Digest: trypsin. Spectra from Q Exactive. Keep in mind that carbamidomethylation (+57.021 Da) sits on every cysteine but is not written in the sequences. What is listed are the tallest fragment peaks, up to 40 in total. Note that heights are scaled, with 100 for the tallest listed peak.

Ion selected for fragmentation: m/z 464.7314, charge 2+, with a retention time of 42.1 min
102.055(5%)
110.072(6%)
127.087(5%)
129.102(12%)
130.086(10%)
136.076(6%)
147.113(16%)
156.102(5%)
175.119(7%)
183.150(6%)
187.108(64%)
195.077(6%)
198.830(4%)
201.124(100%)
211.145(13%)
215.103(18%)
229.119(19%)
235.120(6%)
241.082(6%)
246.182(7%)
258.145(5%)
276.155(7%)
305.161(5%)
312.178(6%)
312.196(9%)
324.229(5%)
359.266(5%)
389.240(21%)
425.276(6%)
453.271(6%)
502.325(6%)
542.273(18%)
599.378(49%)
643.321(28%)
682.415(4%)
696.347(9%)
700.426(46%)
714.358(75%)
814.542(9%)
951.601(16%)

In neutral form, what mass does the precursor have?
Computed: 927.448 Da. Method: (m/z − 1.00728) × 2.

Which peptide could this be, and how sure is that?
DVATGYFR
ID confidence: 99%

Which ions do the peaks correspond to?
y(1) (175.119) | y(4) (542.273) | y(5) (643.321) | y(6) (714.358) | b(2) (215.103) | y(2)-NH3 (305.161) | y(6)-H2O (696.347) | a(2) (187.108) | a(3) (258.145) | immonium Y (136.076)

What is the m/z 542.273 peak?
m/z 542.273, ion y(4), the last 4 residues (GYFR), charge 1+.

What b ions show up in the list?
b2.

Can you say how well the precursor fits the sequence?
The theoretical m/z is 464.7298, which gives an error of +3.5 ppm.